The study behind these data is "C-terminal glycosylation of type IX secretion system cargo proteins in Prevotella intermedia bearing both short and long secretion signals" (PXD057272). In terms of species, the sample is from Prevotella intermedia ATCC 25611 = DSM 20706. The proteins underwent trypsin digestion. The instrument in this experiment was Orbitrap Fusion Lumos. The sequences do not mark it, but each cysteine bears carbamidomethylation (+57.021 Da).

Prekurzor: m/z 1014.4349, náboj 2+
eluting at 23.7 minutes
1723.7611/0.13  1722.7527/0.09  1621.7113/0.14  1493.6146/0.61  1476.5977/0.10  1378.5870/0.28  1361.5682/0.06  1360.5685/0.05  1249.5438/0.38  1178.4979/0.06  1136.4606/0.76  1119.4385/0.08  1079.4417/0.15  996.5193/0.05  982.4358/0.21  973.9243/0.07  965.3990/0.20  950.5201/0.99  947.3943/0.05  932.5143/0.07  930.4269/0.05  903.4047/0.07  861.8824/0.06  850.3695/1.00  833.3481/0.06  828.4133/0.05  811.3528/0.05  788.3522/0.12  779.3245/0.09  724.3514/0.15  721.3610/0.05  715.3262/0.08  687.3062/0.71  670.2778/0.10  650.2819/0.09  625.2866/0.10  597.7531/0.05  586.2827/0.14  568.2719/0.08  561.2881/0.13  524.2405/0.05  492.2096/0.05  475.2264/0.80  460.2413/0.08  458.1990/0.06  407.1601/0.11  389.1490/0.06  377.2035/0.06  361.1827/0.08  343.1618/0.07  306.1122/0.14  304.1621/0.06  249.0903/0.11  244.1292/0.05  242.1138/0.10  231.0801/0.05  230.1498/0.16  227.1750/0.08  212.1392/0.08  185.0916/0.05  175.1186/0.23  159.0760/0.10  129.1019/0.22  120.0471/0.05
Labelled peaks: 175.1186 is y1, 304.1621 is y2, 361.1827 is y3, 475.2264 is y4, 687.3062 is y6, 850.3695 is y7, 965.3990 is y8, 1079.4417 is y9, 1136.4606 is y10, 1249.5438 is y11, 1378.5870 is y12, 1493.6146 is y13, 1621.7113 is y14, 811.3528 is y14²⁺, 1722.7527 is y15, 861.8824 is y15²⁺, 159.0760 is b2, 306.1122 is b3, 407.1601 is b4, 650.2819 is b6, 779.3245 is b7, 1178.4979 is b11, 458.1990 is y4-NH3, 670.2778 is y6-NH3, 833.3481 is y7-NH3, 947.3943 is y8-H2O, 1119.4385 is y10-NH3, 1360.5685 is y12-H2O, 1361.5682 is y12-NH3, 1476.5977 is y13-NH3, 242.1138 is b3-CH4SO, 343.1618 is b4-CH4SO, 389.1490 is b4-H2O, 586.2827 is b6-CH4SO, 715.3262 is b7-CH4SO, 828.4133 is b8-CH4SO, 982.4358 is precursor-CH4SO²⁺, 212.1392 is TK-H2O internal, 230.1498 is TK internal, 231.0801 is M[+15.9949]T-H2O internal, 244.1292 is KD internal, 249.0903 is M[+15.9949]T internal, 492.2096 is M[+15.9949]TKD internal, 1723.7611 is y15 iso1
Peptide call: SAM[+15.9949]TKDELGNDYPDNGER - confident, 99%
PTMs: oxidation on M3
Calculated mass: 2026.8538 Da
Precursor error: +0.7 ppm
Share of listed intensity explained: 76%
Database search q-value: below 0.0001